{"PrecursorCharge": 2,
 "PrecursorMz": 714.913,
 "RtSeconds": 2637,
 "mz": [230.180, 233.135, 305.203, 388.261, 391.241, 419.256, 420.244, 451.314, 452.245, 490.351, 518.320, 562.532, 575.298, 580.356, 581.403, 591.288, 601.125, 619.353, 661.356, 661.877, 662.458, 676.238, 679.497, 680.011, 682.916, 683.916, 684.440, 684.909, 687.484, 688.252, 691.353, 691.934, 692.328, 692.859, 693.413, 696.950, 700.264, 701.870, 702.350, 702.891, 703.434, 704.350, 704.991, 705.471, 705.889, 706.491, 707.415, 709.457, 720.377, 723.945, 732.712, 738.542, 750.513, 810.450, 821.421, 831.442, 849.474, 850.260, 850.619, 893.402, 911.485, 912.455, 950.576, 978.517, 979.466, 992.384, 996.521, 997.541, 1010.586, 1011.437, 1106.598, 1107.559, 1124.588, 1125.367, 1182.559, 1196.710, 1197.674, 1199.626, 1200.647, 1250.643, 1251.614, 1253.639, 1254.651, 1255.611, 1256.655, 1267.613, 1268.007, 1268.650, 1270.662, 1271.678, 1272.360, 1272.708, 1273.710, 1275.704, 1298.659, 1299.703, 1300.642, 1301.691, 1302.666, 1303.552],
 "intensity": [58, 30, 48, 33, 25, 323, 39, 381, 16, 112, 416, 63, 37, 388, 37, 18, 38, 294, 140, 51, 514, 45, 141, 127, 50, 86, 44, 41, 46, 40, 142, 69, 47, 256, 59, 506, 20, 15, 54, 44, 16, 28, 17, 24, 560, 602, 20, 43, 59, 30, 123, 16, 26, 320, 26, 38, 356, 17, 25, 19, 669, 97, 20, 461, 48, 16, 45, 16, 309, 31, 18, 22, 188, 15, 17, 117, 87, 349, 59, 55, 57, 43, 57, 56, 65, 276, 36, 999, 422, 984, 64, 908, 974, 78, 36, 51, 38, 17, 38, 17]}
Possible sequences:
1) (tmtpro)-NVTTEEK(tmtpro)	99%
Mods: a TMTpro tag on the N-terminus and a TMTpro tag on K7 | Formula: C49[13C]14H107N11[15N]4O21 | Backbone bonds with an ion: 5 of 6 | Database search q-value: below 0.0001 | Protein: Putative secreted alkaline phosphatase (KY5_0421, A0A291Q135) | Protein positions: 211-217 | Species: Streptomyces formicae | Measured neutral mass: 1427.811 Da | Order not shown by the fragments: T4-E5
Fragment ions: b1 = 419.256, y1 = 451.314, b2 = 518.320, y2 = 580.356, b3 = 619.353, precursor-H2O++ = 705.889, y4 = 810.450, b5-H2O = 831.442, b5 = 849.474, y5 = 911.485, b6 = 978.517, y6 = 1010.586

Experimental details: This sample is of Streptomyces formicae origin. Recorded for this sample: material: whole-cell biomass; medium: SFM agar; time: 5 days growth. The sample was digested using trypsin. Instrument and fragmentation method: Orbitrap Eclipse, CID.